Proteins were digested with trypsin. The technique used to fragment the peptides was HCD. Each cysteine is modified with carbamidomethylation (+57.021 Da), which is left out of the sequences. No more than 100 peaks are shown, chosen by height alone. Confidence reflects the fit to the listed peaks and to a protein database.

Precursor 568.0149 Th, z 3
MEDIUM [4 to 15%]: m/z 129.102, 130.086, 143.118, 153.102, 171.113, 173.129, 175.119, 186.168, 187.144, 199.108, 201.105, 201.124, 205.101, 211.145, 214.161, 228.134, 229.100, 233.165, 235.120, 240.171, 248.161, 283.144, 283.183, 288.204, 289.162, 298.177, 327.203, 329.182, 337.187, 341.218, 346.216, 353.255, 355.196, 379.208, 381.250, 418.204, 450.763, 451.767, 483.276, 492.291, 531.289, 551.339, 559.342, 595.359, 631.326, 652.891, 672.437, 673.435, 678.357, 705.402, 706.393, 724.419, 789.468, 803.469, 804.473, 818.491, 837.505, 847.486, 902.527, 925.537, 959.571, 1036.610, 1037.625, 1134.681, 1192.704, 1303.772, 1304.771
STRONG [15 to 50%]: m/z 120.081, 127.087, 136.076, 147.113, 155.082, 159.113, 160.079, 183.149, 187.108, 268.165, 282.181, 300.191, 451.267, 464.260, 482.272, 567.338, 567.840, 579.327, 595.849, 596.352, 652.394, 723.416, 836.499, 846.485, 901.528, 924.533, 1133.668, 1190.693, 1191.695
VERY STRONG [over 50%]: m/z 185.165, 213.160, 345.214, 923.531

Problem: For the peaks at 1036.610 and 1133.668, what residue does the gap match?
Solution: Observed 97.058, residue mass 97.053, matched to proline (P).

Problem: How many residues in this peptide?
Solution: Length: 16 residues.

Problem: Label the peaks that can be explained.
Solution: 147.113 -> y1; 248.161 -> y2; 345.214 -> y3; 482.272 -> y4; 595.359 -> y5; 723.416 -> y6; 836.499 -> y7; 923.531 -> y8; 1036.610 -> y9; 1133.668 -> y10; 1190.693 -> y11; 595.849 -> y11 2+; 1303.772 -> y12; 652.394 -> y12 2+; 213.160 -> b2; 300.191 -> b3; 129.102 -> y1-H2O; 130.086 -> y1-NH3; 327.203 -> y3-H2O; 464.260 -> y4-H2O; 705.402 -> y6-H2O; 706.393 -> y6-NH3; 818.491 -> y7-H2O; 282.181 -> b3-H2O; 381.250 -> b4-H2O; 185.165 -> a2; 127.087 -> internal-GP-CO; 143.118 -> internal-LG-CO; 155.082 -> internal-GP; 159.113 -> internal-SV-CO; 171.113 -> internal-LG; 173.129 -> internal-LS-CO; 183.149 -> internal-PL-CO; 187.108 -> internal-SV; 199.108 -> internal-PT; 201.124 -> internal-LS; 211.145 -> internal-PL; 235.120 -> internal-HP; 268.165 -> internal-LGP; 298.177 -> internal-PLS; 329.182 -> internal-SIQ; 355.196 -> internal-GPLS; 379.208 -> internal-QIH; 492.291 -> internal-IQIH; 186.168 -> a2 M+1; 214.161 -> b2 M+1; 283.183 -> b3-H2O M+1; 346.216 -> y3 M+1; 483.276 -> y4 M+1; 596.352 -> y11 2+ M+1; 652.891 -> y12 2+ M+1; 724.419 -> y6 M+1; 837.505 -> y7 M+1; 924.533 -> y8 M+1; 925.537 -> y8 M+2; 1134.681 -> y10 M+1; 1191.695 -> y11 M+1; 1192.704 -> y11 M+2; 1304.771 -> y12 M+1

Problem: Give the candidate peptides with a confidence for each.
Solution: VLSVLGPLSIQIHPTK
Conf.: 99%